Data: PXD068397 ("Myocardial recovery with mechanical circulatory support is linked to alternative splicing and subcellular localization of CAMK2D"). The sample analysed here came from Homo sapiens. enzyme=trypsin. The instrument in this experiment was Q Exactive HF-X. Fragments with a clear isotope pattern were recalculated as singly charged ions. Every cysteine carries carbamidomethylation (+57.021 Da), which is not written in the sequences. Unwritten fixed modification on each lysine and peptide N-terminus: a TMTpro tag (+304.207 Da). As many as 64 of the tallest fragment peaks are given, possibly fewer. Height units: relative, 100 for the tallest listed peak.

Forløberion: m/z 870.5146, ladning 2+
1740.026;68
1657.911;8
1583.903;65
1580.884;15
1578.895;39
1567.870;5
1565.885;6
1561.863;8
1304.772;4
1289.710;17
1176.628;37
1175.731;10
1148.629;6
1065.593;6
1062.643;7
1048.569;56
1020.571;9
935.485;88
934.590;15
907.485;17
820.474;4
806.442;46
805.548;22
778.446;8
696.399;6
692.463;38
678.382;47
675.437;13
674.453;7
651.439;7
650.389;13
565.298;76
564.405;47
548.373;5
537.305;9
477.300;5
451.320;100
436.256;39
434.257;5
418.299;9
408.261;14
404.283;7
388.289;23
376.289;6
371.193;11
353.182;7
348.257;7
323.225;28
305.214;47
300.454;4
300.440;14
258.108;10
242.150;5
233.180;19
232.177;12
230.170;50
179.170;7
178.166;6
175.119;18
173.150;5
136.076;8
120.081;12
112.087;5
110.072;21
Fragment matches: y1 +K (451.32); y2 +L (564.41); y3 +Q (692.46); y4 +I (805.55); y5 +E (934.59); y6 +Q (1062.64); y7 +L (1175.73); y8 +E (1304.77); b1 +M (436.26); b2 +E (565.30); b3 +L (678.38); b4 +Q (806.44); b5 +E (935.49); b6 +I (1048.57); b7 +Q (1176.63); b8 +L (1289.71); y3-H2O (674.45); y3-NH3 (675.44); a1 (408.26); a2 (537.31); a3 (650.39); a4 (778.45); a5 (907.49); a6 (1020.57); a7 (1148.63); parent (1740.03); int(LQ) (242.15); int(QE) (258.11); int(ELQ-H2O) (353.18); int(ELQ) (371.19); whole tag (305.21)
Proposed peptide: MELQEIQLK
How sure: low, 50%
Also possible: MEIQEIQLK (low, 50%)